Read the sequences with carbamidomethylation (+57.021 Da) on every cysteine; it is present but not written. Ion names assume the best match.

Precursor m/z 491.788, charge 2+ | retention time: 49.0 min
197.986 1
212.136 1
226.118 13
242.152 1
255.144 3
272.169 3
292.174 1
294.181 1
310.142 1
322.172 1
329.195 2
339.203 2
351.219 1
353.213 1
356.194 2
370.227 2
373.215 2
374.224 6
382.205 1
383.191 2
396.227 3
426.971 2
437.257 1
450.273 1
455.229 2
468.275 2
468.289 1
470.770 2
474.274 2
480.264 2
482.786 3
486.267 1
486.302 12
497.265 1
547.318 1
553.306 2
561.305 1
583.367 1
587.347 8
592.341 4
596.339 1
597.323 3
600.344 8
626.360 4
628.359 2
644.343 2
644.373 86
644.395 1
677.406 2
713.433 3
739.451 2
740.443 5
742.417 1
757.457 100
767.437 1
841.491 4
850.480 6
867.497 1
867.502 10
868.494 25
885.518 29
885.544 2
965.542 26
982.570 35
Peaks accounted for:
- 226.118: b2
- 242.152: int QI
- 255.144: y2-NH3
- 272.169: y2
- 294.181: y5 2+
- 322.172: b3-NH3
- 339.203: b3
- 356.194: y3-NH3
- 370.227: y7-H2O 2+
- 373.215: y3
- 396.227: b4
- 468.289: y4-H2O
- 482.786: precursor-H2O 2+
- 486.302: y4
- 497.265: b5
- 587.347: y5
- 592.341: b6-H2O
- 626.360: y6-H2O
- 644.373: y6
- 739.451: y7-H2O
- 740.443: y7-NH3
- 757.457: y7
- 867.502: y8-H2O
- 868.494: y8-NH3
- 885.518: y8
- 982.570: precursor
Proposed peptides: {"PQIGTITPR": 0.99}
Modifications: none; Formula: C43H75N13O13; Monoisotopic mass: 981.5607 Da; Cleavages seen: 7 of 8; Peptide ends: one end was not made by the enzyme; Residues whose order the peaks leave open: P8-R9

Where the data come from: Sample from Flavobacterium johnsoniae. Conditions of this sample: medium: CYE medium. Enzyme used for proteolysis: trypsin. MS instrument: timsTOF Pro.